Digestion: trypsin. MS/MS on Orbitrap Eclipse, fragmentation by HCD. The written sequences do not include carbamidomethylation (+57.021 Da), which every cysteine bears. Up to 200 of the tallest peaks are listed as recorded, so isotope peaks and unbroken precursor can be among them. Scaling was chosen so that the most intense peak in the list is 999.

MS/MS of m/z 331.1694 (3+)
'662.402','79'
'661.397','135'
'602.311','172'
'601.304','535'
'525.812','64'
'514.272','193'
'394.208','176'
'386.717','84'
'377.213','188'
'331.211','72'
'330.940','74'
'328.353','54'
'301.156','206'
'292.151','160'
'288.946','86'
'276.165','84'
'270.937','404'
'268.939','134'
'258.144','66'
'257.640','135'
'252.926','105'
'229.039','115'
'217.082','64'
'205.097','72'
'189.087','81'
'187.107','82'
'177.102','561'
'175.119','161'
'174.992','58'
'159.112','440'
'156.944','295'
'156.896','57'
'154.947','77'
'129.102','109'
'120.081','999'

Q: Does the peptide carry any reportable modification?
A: No, nothing to report.

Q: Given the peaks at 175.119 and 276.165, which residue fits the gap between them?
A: Measured gap 101.046 versus residue mass 101.048: a match to threonine (T).

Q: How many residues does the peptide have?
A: It has 9 residues.

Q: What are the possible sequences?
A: {"GFSVSHTTR": "99%"}

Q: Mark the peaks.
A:
* 120.08 = imm(F)
* 159.11 = int(SV-CO)
* 175.12 = y1+
* 177.10 = a2+
* 187.11 = int(SV)
* 205.10 = b2+
* 257.64 = y4++
* 258.14 = y4++ iso1
* 276.17 = y2+
* 292.15 = y5-H2O++
* 301.16 = y5++
* 377.21 = y3+
* 394.21 = y7++
* 514.27 = y4+
* 601.30 = y5+
* 602.31 = y5+ iso1

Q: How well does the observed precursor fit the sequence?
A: The deviation from the calculated m/z of 331.1700 is -1.9 ppm.

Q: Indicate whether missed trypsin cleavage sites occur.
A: It has none.